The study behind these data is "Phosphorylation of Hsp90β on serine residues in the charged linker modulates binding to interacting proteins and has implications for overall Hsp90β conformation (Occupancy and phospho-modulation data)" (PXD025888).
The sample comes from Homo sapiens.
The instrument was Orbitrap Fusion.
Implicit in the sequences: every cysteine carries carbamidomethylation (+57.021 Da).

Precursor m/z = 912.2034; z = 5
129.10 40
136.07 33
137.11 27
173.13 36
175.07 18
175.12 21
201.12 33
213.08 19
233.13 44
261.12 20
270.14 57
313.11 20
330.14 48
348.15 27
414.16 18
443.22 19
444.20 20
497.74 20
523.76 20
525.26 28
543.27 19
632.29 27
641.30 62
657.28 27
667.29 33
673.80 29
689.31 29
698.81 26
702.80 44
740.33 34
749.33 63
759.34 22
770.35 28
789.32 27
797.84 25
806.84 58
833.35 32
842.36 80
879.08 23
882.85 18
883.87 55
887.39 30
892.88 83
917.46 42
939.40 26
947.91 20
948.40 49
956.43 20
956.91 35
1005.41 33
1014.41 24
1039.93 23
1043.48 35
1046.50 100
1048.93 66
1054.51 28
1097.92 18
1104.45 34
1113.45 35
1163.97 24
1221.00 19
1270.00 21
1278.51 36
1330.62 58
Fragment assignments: none made
Peptide candidates: no reliable match
Observed mass: 4555.981 Da